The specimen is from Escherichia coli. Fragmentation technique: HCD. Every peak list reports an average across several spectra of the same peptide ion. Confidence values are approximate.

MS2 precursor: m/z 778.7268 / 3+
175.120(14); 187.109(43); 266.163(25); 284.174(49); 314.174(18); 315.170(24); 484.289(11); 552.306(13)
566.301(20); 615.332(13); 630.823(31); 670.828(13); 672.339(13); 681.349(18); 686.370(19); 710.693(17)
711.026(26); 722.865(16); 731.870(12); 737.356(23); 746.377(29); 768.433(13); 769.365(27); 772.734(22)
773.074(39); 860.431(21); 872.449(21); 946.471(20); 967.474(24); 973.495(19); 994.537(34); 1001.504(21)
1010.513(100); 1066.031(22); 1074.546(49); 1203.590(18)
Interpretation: SVQPSRLPEHETTWAMTVHK (confidence 0.99)
PTMs: none | Elemental formula: C102H160N30O31S | Calculated monoisotopic mass: 2333.1586 Da | Explained intensity: 79% | Backbone bonds with an ion: 12 of 19 | From protein: RecBCD enzyme subunit RecD (recD, P04993) | Species: Escherichia coli | Order taken from the database: S1-V2, P4-L7, P8-E9, T17-V18, H19-K20
Peaks accounted for:
  187.11 b2
  266.16 y2-H2O
  284.17 y2
  315.17 b3
  484.29 y4
  566.30 b10++
  615.33 y5
  630.82 b11++
  670.83 y11++
  672.34 b12-H2O++
  681.35 b12++
  686.37 y6
  722.87 b13-H2O++
  731.87 b13++
  768.43 b7
  772.73 precursor-H2O+++
  773.07 precursor-H2O+++ M+1
  860.43 b15++
  872.45 y7
  967.47 b17-H2O++
  973.50 y8
  994.54 b9
  1001.50 y17-H2O++
  1010.51 y17++
  1066.03 y18-NH3++
  1074.55 y9
  1203.59 y10